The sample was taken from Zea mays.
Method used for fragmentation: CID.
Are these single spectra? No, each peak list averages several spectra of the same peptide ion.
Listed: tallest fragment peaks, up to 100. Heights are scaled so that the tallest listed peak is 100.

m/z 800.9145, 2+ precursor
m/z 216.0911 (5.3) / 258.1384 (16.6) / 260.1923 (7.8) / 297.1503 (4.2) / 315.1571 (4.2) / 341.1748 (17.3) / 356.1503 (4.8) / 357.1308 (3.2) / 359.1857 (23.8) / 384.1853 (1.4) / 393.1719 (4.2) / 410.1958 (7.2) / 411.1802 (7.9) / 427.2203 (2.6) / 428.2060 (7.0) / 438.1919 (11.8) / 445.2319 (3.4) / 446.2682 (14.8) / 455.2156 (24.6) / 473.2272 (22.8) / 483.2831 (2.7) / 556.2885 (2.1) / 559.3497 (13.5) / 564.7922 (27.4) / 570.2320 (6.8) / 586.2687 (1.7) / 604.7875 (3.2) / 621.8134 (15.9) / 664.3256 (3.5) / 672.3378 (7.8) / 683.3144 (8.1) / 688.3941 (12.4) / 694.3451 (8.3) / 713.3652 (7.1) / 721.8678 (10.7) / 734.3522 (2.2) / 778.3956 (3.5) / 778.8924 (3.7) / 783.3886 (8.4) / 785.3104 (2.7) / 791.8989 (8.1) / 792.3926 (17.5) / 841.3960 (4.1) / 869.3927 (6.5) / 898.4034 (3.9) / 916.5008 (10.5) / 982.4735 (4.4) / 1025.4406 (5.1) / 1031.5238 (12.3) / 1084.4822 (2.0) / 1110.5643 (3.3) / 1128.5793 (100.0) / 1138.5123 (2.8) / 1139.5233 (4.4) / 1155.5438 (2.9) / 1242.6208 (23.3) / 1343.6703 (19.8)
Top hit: SAVTNPDDLELWLK - 0.99
Mods: none; Chemical formula: C72H113N17O24; Monoisotopic mass: 1599.8144 Da; Order not shown by the fragments: S1-A2, D8-L9, L13-K14
Ions assigned: 260.1923 is y2+ | 446.2682 is y3+ | 559.3497 is y4+ | 688.3941 is y5+ | 916.5008 is y7+ | 1031.5238 is y8+ | 1128.5793 is y9+ | 564.7922 is y9++ | 1242.6208 is y10+ | 621.8134 is y10++ | 1343.6703 is y11+ | 672.3378 is y11++ | 721.8678 is y12++ | 258.1384 is b3+ | 359.1857 is b4+ | 473.2272 is b5+ | 1155.5438 is b11+ | 1110.5643 is y9-H2O+ | 556.2885 is y9-NH3++ | 713.3652 is y12-NH3++ | 341.1748 is b4-H2O+ | 455.2156 is b5-H2O+ | 1025.4406 is b10-NH3+ | 1138.5123 is b11-NH3+ | 445.2319 is a5+ | 791.8989 is prec-H2O++ | 792.3926 is prec-NH3++ | 216.0911 is int(TN) | 297.1503 is int(VTN-H2O) | 315.1571 is int(VTN) | 570.2320 is int(PDDLE) | 683.3144 is int(PDDLEL)